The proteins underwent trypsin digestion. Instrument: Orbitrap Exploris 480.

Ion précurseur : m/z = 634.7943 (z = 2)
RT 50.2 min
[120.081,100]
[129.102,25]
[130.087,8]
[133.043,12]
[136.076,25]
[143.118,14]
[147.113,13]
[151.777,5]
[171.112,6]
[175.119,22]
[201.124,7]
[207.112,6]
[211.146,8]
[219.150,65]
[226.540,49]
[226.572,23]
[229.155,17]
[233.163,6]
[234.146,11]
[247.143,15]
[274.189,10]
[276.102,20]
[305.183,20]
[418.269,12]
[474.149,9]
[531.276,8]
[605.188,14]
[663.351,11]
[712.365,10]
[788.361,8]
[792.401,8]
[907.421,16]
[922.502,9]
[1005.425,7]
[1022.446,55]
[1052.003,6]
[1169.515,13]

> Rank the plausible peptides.
#1 VFDDENMIASK (0.99)

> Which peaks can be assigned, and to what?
{"120.081": "immonium F", "129.102": "y1-H2O+", "130.087": "y1-NH3+", "147.113": "y1+", "219.150": "a2+", "234.146": "y2+", "247.143": "b2+", "305.183": "y3+", "418.269": "y4+", "474.149": "DDEN internal", "663.351": "y6+", "792.401": "y7+", "907.421": "y8+", "1005.425": "y9-NH3+", "1022.446": "y9+", "1169.515": "y10+"}